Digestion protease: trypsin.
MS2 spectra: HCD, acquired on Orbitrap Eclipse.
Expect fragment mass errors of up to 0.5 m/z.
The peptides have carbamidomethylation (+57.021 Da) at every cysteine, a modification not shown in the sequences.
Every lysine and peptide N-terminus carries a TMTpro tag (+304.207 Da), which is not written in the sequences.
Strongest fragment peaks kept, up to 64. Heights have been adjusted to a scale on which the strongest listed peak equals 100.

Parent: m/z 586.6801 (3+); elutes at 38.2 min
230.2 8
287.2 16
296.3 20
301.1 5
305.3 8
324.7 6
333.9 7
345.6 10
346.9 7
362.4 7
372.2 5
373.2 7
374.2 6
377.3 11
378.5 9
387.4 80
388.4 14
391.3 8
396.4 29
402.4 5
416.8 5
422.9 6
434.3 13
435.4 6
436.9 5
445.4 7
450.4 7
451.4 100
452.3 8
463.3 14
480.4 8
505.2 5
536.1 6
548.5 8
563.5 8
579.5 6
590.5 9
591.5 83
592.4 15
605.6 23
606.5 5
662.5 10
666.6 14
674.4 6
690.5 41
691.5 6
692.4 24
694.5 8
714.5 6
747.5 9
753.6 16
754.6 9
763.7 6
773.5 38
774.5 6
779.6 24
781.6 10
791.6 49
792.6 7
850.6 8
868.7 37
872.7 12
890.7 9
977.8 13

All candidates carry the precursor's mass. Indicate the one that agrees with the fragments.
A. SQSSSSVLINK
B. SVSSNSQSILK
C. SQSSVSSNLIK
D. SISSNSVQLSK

It is A, SQSSSSVLINK. b and y ion matches: 9 for A, 3 for B, 4 for C and 4 for D.

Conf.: 0.90
Ions assigned:
  391.3 b5(2+)
  396.4 y4(2+)
  451.4 y1
  452.3 y1 M+1
  548.5 y2-17
  579.5 a3
  590.5 b3-17
  666.6 a4
  694.5 b4
  773.5 y4-18
  774.5 y4-18 M+1
  781.6 b5
  791.6 y4
  792.6 y4 M+1
  850.6 b6-18
  868.7 b6
  890.7 y5
  977.8 y6